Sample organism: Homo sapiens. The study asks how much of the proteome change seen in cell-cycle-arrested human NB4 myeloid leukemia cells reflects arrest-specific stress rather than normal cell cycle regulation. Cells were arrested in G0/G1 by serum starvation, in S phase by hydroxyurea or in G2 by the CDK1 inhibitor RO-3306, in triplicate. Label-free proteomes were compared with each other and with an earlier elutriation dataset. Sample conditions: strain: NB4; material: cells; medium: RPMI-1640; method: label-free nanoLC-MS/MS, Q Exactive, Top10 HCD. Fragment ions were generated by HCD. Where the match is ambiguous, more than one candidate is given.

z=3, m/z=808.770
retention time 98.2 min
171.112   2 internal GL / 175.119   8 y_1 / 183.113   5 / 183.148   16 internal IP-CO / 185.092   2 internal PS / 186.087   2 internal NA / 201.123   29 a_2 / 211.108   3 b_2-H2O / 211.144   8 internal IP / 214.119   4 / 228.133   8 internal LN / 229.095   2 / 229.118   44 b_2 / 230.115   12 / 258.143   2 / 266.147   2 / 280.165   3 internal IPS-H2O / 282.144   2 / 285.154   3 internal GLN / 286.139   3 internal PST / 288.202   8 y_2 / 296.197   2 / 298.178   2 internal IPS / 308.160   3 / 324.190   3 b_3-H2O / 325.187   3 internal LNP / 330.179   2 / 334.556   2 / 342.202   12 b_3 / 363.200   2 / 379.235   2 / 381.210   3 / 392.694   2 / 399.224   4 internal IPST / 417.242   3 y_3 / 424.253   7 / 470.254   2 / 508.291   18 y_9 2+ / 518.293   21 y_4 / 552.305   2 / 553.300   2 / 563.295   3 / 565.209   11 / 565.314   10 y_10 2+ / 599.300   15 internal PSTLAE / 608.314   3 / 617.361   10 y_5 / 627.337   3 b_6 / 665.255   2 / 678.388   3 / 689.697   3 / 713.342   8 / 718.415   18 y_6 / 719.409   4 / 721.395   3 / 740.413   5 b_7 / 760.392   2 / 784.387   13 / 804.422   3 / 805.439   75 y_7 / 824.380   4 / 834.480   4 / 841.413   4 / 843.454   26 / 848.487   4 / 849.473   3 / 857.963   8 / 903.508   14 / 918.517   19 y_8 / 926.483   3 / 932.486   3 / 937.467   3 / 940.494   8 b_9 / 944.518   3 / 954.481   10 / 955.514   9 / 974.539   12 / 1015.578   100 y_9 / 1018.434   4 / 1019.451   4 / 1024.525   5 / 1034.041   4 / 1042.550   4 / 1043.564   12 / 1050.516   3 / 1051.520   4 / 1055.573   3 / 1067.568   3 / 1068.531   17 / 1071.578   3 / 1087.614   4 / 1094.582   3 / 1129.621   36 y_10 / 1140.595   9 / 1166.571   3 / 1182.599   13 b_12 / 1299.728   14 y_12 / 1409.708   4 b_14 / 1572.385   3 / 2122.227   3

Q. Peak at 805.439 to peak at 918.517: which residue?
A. The spacing of 113.078 matches leucine or isoleucine (L/I), whose residue mass is 113.084.

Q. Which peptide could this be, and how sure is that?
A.
#1 EVIPSTLAENAGLNPISTVTELR, probability 99%

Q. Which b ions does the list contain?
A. b2, b3, b6, b7, b9, b12 and b14.

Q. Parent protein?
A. T-complex protein 1 subunit delta (CCT4, P50991), residues 459 to 481.

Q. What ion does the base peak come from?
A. At m/z 1015.578 the ion is y_9, which denotes the last 9 residues (PISTVTELR), charge 1+.